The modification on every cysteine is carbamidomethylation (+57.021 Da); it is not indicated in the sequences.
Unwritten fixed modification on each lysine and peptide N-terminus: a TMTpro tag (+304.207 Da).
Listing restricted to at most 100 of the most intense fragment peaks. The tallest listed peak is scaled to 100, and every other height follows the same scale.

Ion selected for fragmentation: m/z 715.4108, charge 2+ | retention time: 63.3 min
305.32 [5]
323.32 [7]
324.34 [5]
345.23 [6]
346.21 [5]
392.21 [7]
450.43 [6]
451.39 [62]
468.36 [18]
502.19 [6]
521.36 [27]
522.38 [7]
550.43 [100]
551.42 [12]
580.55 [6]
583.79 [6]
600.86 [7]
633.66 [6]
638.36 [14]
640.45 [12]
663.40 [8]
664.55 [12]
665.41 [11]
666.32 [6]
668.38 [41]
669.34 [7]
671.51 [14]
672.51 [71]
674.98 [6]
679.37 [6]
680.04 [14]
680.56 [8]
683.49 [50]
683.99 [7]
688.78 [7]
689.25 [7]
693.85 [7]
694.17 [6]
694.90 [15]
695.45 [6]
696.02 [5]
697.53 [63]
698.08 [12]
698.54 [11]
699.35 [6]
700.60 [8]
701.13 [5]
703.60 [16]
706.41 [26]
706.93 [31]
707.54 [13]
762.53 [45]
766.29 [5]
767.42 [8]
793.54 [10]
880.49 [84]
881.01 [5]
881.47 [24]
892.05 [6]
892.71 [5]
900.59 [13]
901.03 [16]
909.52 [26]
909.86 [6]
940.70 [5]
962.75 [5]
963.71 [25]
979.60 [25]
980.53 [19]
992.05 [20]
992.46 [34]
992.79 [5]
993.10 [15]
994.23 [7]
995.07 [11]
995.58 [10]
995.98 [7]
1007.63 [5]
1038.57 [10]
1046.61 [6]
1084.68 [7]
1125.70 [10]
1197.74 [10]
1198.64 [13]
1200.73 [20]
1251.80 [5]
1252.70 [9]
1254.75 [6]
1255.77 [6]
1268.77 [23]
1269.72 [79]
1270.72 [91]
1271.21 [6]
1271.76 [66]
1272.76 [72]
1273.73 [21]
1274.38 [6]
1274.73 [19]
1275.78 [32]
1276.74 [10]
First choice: SEFPDVK (high)
Mods: only the fixed ones; Theoretical neutral mass: 1428.8110 Da; Error: -2.7 ppm; Explained intensity: 28%; Cleavages seen: 5 of 6; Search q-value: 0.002; From protein: Signal peptide peptidase-like 2A (SPPL2A, Q8TCT8); Organism: Homo sapiens; Precursor neutral mass: 1428.807 Da
Peak labels:
m/z 550.43: y2
m/z 880.49: b5
m/z 451.39: y1
m/z 762.53: y4
m/z 668.38: b3
m/z 521.36: b2
m/z 909.52: y5
m/z 706.41: precursor-H2O^2
m/z 979.60: b6
m/z 980.53: b6 M+1
m/z 640.45: a3
m/z 551.42: y2 M+1
m/z 1038.57: y6
m/z 392.21: b1
m/z 522.38: b2 M+1
m/z 669.34: b3 M+1

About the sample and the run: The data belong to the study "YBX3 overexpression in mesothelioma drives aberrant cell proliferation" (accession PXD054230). Sampled organism(s): Homo sapiens. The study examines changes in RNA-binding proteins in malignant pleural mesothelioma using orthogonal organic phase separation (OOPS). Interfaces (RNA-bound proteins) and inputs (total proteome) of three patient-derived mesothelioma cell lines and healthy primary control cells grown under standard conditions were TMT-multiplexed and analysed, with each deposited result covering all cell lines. Recorded for this sample: material: cultured cells; extract: OOPS interface (RNA-bound proteins); mixed conditions: mesothelioma patient-derived cell lines 7T, 8T, 13T and healthy primary control cells. Digestion enzyme: trypsin. Note that the data were acquired on Orbitrap Fusion Lumos with CID fragmentation. Fragments were measured at unit resolution, so match them within 0.5 m/z.